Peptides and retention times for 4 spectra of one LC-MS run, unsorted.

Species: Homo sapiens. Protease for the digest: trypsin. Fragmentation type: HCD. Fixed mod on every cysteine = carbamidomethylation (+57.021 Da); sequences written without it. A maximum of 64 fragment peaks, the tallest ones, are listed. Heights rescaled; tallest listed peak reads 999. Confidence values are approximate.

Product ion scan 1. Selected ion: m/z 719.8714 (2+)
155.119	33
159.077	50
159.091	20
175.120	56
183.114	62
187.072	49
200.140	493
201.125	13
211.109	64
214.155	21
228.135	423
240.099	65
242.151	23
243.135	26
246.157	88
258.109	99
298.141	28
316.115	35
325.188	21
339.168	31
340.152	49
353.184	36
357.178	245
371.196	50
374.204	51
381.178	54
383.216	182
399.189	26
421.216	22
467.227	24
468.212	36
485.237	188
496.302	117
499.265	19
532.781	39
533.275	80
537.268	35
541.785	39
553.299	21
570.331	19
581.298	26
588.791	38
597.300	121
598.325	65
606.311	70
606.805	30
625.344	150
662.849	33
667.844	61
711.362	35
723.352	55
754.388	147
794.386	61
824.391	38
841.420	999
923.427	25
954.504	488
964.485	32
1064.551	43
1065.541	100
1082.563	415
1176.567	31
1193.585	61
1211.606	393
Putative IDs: {"NLEQISEQ[Deamidated]IHAR": "99%"}
Identified fragments:
m/z 175.120: y(1)
m/z 183.114: IS-H2O internal
m/z 200.140: a(2)
m/z 201.125: IS internal
m/z 211.109: b(2)-NH3
m/z 214.155: QI-CO internal
m/z 228.135: b(2)
m/z 240.099: EQ-H2O internal
m/z 242.151: QI internal
m/z 243.135: LE internal
m/z 246.157: y(2)
m/z 258.109: EQ internal
m/z 339.168: b(3)-H2O
m/z 340.152: b(3)-NH3
m/z 353.184: LEQ-H2O internal
m/z 357.178: b(3)
m/z 371.196: LEQ internal
m/z 383.216: y(3)
m/z 421.216: y(7)++
m/z 467.227: b(4)-H2O
m/z 468.212: b(4)-NH3
m/z 485.237: b(4)
m/z 496.302: y(4)
m/z 532.781: y(9)-H2O++
m/z 533.275: y(9)-NH3++
m/z 541.785: y(9)++
m/z 570.331: a(5)
m/z 581.298: b(5)-NH3
m/z 597.300: b(10)++
m/z 598.325: b(5)
m/z 606.311: y(10)++
m/z 625.344: y(5)
m/z 662.849: y(11)++
m/z 711.362: parent-NH3++
m/z 754.388: y(6)
m/z 824.391: y(7)-NH3
m/z 841.420: y(7)
m/z 954.504: y(8)
m/z 1064.551: y(9)-H2O
m/z 1065.541: y(9)-NH3
m/z 1082.563: y(9)
m/z 1176.567: b(10)-NH3
m/z 1193.585: b(10)
m/z 1211.606: y(10)
RT (min): 40.6

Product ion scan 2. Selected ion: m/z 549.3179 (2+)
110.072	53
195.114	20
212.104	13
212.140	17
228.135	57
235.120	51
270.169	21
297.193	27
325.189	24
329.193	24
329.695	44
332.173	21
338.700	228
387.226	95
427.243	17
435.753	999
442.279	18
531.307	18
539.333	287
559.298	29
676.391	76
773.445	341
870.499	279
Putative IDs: {"GGLPPHPLGPR": "99%"}
Identified fragments:
m/z 110.072: immonium H
m/z 195.114: PP internal
m/z 228.135: b(3)
m/z 235.120: PH internal
m/z 270.169: y(5)++
m/z 297.193: a(4)
m/z 325.189: b(4)
m/z 329.193: y(3)
m/z 332.173: PPH internal
m/z 338.700: y(6)++
m/z 387.226: y(7)++
m/z 427.243: y(8)-NH3++
m/z 435.753: y(8)++
m/z 442.279: y(4)
m/z 531.307: a(6)
m/z 539.333: y(5)
m/z 559.298: b(6)
m/z 676.391: y(6)
m/z 773.445: y(7)
m/z 870.499: y(8)
RT (min): 30.3

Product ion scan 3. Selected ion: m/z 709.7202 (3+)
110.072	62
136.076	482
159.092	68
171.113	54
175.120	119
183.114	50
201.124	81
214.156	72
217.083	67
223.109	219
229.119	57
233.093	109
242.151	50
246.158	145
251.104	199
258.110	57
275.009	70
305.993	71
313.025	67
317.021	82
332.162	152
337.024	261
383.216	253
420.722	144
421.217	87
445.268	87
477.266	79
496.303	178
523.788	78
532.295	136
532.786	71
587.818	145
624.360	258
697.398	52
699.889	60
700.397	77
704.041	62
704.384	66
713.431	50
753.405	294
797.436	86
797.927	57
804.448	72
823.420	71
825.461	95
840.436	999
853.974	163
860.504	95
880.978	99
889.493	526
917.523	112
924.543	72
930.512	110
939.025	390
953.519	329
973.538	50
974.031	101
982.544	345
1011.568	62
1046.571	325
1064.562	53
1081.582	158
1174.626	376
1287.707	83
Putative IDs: {"YSVALRNLEQISEQIHAR": "99%"}
Identified fragments:
m/z 110.072: immonium H
m/z 136.076: immonium Y
m/z 171.113: VA internal
m/z 175.120: y(1)
m/z 183.114: IS-H2O internal
m/z 201.124: IS internal
m/z 214.156: QI-CO internal
m/z 217.083: SE internal
m/z 223.109: a(2)
m/z 233.093: b(2)-H2O
m/z 242.151: QI internal
m/z 246.158: y(2)
m/z 251.104: b(2)
m/z 258.110: EQ internal
m/z 332.162: b(3)-H2O
m/z 383.216: y(3)
m/z 420.722: y(7)++
m/z 477.266: y(8)++
m/z 496.303: y(4)
m/z 523.788: b(9)++
m/z 532.786: y(9)-NH3++
m/z 587.818: b(10)++
m/z 624.360: y(5)
m/z 704.041: parent-NH3+++
m/z 753.405: y(6)
m/z 797.436: y(13)++
m/z 804.448: b(7)
m/z 840.436: y(7)
m/z 853.974: y(14)++
m/z 880.978: y(15)-NH3++
m/z 889.493: y(15)++
m/z 917.523: b(8)
m/z 930.512: y(16)-NH3++
m/z 939.025: y(16)++
m/z 953.519: y(8)
m/z 973.538: y(17)-H2O++
m/z 974.031: y(17)-NH3++
m/z 982.544: y(17)++
m/z 1046.571: b(9)
m/z 1064.562: y(9)-NH3
m/z 1081.582: y(9)
m/z 1174.626: b(10)
m/z 1287.707: b(11)
RT (min): 51.6

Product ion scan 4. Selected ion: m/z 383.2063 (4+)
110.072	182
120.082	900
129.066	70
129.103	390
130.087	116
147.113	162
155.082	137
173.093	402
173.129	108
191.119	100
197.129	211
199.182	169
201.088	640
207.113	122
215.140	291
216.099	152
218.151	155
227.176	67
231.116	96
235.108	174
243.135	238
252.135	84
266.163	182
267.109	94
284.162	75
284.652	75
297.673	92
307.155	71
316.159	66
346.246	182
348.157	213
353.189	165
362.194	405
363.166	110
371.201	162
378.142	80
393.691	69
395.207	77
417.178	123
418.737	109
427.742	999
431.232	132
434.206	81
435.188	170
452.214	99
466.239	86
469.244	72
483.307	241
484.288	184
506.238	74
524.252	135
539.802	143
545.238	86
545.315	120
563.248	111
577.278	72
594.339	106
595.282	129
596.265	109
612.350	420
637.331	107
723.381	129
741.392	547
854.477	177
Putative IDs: {"AQ[Deamidated]FSQILEEHKAK": "99%"}
Identified fragments:
m/z 110.072: immonium H
m/z 120.082: immonium F
m/z 129.103: y(1)-H2O
m/z 130.087: y(1)-NH3
m/z 147.113: y(1)
m/z 173.093: a(2)
m/z 199.182: IL-CO internal
m/z 201.088: b(2)
m/z 207.113: FS-CO internal
m/z 215.140: LE-CO internal
m/z 216.099: SQ internal
m/z 218.151: y(2)
m/z 227.176: IL internal
m/z 235.108: FS internal
m/z 243.135: LE internal
m/z 266.163: HK internal
m/z 267.109: EH internal
m/z 297.673: y(5)-H2O++
m/z 346.246: y(3)
m/z 348.157: b(3)
m/z 362.194: y(6)-H2O++
m/z 363.166: FSQ internal
m/z 371.201: y(6)++
m/z 395.207: EHK internal
m/z 417.178: b(4)-H2O
m/z 418.737: y(7)-H2O++
m/z 427.742: y(7)++
m/z 435.188: b(4)
m/z 483.307: y(4)
m/z 484.288: y(8)++
m/z 524.252: EEHK internal
m/z 539.802: y(9)-NH3++
m/z 545.238: b(5)-H2O
m/z 563.248: b(5)
m/z 594.339: y(5)-H2O
m/z 612.350: y(5)
m/z 723.381: y(6)-H2O
m/z 741.392: y(6)
m/z 854.477: y(7)
RT (min): 36.2